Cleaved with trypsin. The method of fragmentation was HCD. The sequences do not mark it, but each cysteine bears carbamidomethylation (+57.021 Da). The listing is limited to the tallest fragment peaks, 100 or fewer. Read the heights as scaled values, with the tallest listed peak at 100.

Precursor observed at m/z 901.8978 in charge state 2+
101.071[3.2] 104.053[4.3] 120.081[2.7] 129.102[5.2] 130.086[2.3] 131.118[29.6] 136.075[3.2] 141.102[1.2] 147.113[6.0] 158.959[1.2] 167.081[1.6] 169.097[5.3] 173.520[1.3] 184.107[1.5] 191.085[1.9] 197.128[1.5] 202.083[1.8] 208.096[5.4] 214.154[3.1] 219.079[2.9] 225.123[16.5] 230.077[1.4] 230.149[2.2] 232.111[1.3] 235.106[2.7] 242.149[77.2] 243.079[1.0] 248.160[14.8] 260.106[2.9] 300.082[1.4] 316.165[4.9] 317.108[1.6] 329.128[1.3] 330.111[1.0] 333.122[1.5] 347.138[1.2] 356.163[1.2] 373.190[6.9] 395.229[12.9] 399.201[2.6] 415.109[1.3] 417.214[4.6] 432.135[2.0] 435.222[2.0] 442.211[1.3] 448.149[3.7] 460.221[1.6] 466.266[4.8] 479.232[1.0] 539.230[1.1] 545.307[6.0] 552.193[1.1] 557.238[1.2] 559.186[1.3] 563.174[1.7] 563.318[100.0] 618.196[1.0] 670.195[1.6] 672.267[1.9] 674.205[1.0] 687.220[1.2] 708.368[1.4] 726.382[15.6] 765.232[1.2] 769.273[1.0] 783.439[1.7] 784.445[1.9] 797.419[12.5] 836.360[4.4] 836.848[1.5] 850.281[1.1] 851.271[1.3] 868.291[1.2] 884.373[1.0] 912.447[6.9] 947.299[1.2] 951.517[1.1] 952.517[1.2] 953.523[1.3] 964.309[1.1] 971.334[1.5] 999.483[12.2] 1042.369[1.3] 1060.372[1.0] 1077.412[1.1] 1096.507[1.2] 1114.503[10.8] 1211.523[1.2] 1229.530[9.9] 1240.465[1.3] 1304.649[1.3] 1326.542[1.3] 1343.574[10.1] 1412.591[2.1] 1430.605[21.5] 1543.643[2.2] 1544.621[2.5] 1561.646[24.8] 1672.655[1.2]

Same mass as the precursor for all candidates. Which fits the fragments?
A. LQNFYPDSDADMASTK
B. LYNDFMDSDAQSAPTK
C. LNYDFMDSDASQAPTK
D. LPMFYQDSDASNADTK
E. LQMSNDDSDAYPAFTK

The answer is E, LQMSNDDSDAYPAFTK.

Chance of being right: 0.99
Fragment annotation: y(5) 563.318, b(2) 242.149, y(14) 1561.646, y(13) 1430.605, b(2)-NH3 225.123, y(6) 726.382, y(2) 248.160, y(3) 395.229, y(7) 797.419, y(9) 999.483, y(10) 1114.503, y(12) 1343.574, y(11) 1229.530, y(8) 912.447, b(3) 373.190, y(5)-H2O 545.307, y(1) 147.113, internal PA 169.097, y(1)-H2O 129.102, internal PAF 316.165, y(4) 466.266, internal PAFT 417.214, imm M 104.053, internal MSND 448.149, imm Y 136.075, imm Q 101.071, a(2) 214.154, internal QM 260.106, internal MS 219.079, internal AY 235.106, imm F 120.081, y(14)-NH3 1544.621, y(1)-NH3 130.086, y(14)-H2O 1543.643, y(2)-H2O 230.149, y(13)-H2O 1412.591, internal SNDD 432.135, b(6)-NH3 672.267, internal MS-CO 191.085, internal SN 202.083, internal SND 317.108, b(4) 460.221, y(15)-NH3++ 836.848, internal MSN 333.122, internal ND 230.077, y(6)-H2O 708.368, internal QMS-H2O 329.128, b(4)-H2O 442.211, internal QM-CO 232.111, y(12)-NH3 1326.542, y(11)-H2O 1211.523, internal QMS 347.138, internal PA-CO 141.102, b(5)-NH3 557.238, b(3)-NH3 356.163, b(10) 1077.412